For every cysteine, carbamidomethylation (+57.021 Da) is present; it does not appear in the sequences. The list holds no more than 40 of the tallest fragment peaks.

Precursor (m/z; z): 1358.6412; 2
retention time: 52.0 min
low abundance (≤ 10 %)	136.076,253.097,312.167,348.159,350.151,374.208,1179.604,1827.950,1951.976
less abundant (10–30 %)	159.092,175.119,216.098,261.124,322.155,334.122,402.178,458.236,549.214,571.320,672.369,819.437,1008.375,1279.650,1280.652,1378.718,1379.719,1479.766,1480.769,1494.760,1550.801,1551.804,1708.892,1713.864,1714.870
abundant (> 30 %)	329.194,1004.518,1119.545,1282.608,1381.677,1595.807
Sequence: SQWM(ox)SENELTLVYDGQFTLEPGR (strong, 90%)
Calculated monoisotopic mass: 2715.2486 Da | Mass error: +7.1 ppm | Explained intensity: 71% | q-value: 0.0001
Fragment annotation: 136.076 -> Y immonium; 159.092 -> W immonium; 175.119 -> y1; 216.098 -> b2; 312.167 -> y3-NH3; 329.194 -> y3; 334.122 -> WM(ox) internal; 402.178 -> b3; 458.236 -> y4; 549.214 -> b4; 571.320 -> y5; 672.369 -> y6; 819.437 -> y7; 1004.518 -> y9; 1008.375 -> b8; 1119.545 -> y10; 1282.608 -> y11; 1381.677 -> y12; 1494.760 -> y13; 1595.807 -> y14; 1708.892 -> y15; 1951.976 -> y17
Probably co-isolated: WYYDPYIYATVTTSSTGQTVELR/2 at m/z 1357.65, with 350.151 -> b2; 1279.650 -> y12; 1378.718 -> y13; 1479.766 -> y14; 1550.801 -> y15; 1713.864 -> y16

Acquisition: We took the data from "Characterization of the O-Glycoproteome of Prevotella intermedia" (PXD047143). The biological material was derived from Prevotella intermedia ATCC 25611 = DSM 20706. Sample details: strain: ATCC 25611. Peptides were generated by digestion with trypsin. Recorded on Orbitrap Fusion Lumos.